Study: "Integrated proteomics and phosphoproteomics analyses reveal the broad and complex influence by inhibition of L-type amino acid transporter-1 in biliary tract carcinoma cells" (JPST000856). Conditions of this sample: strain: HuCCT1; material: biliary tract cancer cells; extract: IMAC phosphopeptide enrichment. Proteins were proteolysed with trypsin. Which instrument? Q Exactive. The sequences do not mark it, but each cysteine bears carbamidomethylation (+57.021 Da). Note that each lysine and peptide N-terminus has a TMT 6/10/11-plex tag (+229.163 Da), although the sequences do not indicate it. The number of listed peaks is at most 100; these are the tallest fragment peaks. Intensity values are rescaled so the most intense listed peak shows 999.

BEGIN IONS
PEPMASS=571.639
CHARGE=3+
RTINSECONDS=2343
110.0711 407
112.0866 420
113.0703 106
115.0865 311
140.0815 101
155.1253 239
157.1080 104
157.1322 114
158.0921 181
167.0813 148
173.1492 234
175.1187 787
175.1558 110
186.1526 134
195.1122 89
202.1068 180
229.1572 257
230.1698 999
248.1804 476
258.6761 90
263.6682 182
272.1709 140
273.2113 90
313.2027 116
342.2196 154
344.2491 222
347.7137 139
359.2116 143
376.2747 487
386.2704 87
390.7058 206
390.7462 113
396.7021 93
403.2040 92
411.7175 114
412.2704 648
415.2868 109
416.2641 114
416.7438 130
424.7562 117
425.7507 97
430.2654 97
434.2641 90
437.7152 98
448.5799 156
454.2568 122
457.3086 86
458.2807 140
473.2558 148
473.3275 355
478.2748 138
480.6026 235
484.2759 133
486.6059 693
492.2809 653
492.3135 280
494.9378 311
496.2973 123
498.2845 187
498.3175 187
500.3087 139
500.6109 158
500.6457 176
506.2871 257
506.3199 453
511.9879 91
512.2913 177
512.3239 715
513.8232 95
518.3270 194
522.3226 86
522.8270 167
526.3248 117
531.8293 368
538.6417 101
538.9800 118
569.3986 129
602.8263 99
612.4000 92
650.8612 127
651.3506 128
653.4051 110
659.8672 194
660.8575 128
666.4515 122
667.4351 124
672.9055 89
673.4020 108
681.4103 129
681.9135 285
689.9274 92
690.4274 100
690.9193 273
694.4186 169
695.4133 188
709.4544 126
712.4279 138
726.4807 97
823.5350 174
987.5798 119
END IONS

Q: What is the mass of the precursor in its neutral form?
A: 1711.895 Da, i.e. (m/z − 1.00728) × 3.

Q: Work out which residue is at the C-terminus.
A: R, that is, arginine.

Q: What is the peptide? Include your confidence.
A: ARS[Phospho]VS[Phospho]PPPKR
Chance of being right: 99%
Other candidates: n/a

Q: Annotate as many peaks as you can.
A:
- R-NH3 immonium, 112.0866
- y1-H2O, 157.1080
- y1-NH3, 158.0921
- y1, 175.1187
- b2^2, 229.1572
- intact tag, 230.1698
- b3-H3PO4^2, 263.6682
- a1, 273.2113
- b4-H3PO4^2, 313.2027
- b5-H3PO4^2, 396.7021
- y5^2, 412.2704
- b2, 457.3086
- b3-H3PO4, 526.3248
- precursor-H3PO4^3, 538.9800
- y3-NH3, 612.4000
- y4-NH3, 709.4544
- y4, 726.4807
- y5, 823.5350

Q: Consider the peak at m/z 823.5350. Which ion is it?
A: The ion y5 gives the peak at m/z 823.5350; it corresponds to the last 5 residues (PPPKR), charge 1+.

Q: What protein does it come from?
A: Serine/arginine-rich splicing factor 6 (SRSF6, Q13247), residues 312 to 321.

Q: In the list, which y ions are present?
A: y1, y4 and y5.

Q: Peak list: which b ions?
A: b2.